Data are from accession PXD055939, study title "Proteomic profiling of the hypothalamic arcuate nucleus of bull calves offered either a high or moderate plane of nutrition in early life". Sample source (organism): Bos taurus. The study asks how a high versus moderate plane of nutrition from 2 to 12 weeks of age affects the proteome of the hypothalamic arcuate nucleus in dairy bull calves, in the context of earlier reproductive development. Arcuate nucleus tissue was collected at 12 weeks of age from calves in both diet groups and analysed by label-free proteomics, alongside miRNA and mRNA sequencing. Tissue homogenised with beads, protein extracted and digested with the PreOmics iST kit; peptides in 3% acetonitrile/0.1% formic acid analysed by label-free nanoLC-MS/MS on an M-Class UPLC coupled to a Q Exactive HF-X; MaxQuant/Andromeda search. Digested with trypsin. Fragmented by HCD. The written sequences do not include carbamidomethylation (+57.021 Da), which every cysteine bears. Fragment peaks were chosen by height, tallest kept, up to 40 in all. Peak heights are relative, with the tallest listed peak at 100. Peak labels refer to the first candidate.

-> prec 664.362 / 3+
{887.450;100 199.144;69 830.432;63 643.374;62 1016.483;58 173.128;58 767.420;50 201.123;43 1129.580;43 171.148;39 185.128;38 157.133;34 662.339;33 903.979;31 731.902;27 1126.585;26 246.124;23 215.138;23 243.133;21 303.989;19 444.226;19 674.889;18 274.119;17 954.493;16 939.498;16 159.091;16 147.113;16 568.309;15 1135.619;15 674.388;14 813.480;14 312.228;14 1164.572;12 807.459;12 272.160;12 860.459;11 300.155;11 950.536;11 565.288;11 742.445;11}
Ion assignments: 147.11 [y1+], 173.13 [y3++], 643.37 [y7+], 742.45 [y8+], 813.48 [y9+], 950.54 [y10+], 1135.62 [y12+], 568.31 [y12++], 674.39 [y14++], 731.90 [y15++], 767.42 [y16++], 860.46 [y17++], 903.98 [y18++], 939.50 [y19++], 185.13 [b2+], 272.16 [b3+], 157.13 [a2+], 300.16 [int. ADL], 159.09 [immonium W], 674.89 [y14++ iso1]
Possible identities: {"IASWADLVNAHAVPGSGVVK": "99%"}
Mods: none
Molecular formula: C90H143N25O26
Calculated mass: 1990.0636 Da
Bonds covered: 13 of 19
Source protein: Uridine 5'-monophosphate synthase (UMPS, P31754)
Taxon: Bos taurus
Measured neutral mass: 1990.064 Da